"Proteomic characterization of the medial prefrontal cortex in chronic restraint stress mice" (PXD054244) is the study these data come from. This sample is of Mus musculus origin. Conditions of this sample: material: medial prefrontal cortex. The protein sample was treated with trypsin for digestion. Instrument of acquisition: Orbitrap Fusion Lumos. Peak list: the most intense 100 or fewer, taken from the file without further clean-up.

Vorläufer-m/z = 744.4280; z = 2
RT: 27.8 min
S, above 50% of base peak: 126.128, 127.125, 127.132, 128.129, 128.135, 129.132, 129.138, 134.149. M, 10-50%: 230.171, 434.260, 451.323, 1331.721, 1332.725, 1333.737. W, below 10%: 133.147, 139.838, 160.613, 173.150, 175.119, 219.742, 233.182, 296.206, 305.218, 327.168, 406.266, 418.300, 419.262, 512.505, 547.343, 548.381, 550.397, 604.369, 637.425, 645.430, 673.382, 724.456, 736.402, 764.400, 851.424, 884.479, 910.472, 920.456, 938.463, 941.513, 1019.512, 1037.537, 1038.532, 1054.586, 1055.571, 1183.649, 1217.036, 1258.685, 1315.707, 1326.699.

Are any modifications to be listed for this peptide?
Yes, it bears a TMTpro tag on the N-terminus, carbamidomethylation on C4 and a TMTpro tag on K8.

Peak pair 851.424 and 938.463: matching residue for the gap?
Delta = 87.039; match: serine (S) (residue mass 87.032).

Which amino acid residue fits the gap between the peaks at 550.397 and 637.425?
Gap 87.028: serine (S), residue mass 87.032.

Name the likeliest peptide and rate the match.
#1 [+304.2071]-ELGC[+57.0215]SSVK[+304.2071], very strong, 99%

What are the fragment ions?
reporter at 128.129; reporter at 129.138; reporter at 128.135; reporter at 126.128; reporter at 127.125; reporter at 127.132; reporter at 134.149; reporter at 129.132; y1 at 451.323; b1 at 434.260; tag ion at 305.218; b6 at 938.463; y6 at 941.513; y4 at 724.456; y7 at 1054.586; b2 at 547.343; b5 at 851.424; a1 at 406.266; a4 at 736.402; b4 at 764.400; y3 at 637.425; y2 at 550.397; b6-H2O at 920.456; y5 at 884.479; b3 at 604.369; b7-H2O at 1019.512; b7 at 1037.537; a6 at 910.472; b7 iso1 at 1038.532; reporter at 133.147

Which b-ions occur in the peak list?
b1, b2, b3, b4, b5, b6 and b7.